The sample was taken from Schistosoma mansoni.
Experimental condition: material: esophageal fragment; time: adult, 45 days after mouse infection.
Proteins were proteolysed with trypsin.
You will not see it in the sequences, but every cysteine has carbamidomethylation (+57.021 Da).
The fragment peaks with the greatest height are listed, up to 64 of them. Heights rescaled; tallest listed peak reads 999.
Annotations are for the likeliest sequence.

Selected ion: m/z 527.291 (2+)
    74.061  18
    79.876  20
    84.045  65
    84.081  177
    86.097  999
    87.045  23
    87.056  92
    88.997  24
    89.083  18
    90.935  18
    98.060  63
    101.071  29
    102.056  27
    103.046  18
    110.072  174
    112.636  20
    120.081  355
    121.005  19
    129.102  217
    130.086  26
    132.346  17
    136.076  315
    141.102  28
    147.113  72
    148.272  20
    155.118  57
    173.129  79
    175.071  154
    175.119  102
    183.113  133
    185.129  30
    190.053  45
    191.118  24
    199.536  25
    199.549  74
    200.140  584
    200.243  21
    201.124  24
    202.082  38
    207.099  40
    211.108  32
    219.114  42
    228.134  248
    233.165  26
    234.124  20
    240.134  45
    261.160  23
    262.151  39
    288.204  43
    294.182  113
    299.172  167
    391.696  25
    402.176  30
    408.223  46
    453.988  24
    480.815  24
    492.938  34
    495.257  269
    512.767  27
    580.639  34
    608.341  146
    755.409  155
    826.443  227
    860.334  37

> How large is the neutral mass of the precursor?
In daltons, 1052.567, from (m/z − 1.00728) × 2.

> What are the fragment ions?
147.113 = y1+ +K, 294.182 = y2+ +F, 408.223 = y3+ +N, 495.257 = y4+ +S, 608.341 = y5+ +I, 755.409 = y6+ +F, 826.443 = y7+ +A, 228.134 = b2+ +NL, 299.172 = b3+ +A, 129.102 = y1-H2O+, 130.086 = y1-NH3+, 211.108 = b2-NH3+, 87.056 = a1+, 200.140 = a2+, 173.129 = int. IS-CO, 183.113 = int. IS-H2O, 185.129 = int. LA, 191.118 = int. AF-CO, 201.124 = int. IS, 202.082 = int. SN, 219.114 = int. AF, 233.165 = int. FI-CO, 261.160 = int. FI, 84.081 = imm K-NH3, 86.097 = imm L/I, 120.081 = imm F

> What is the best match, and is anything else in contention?
NLAFISNFK
ID confidence: 0.99
Lower-ranked matches: none found

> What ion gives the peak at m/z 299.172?
The ion at m/z 299.172 is b3+, corresponding to the first 3 residues (NLA), charge 1+.

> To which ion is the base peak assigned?
Identity of m/z 86.097: imm L/I - the immonium ion of leucine or isoleucine.

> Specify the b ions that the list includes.
b2 and b3.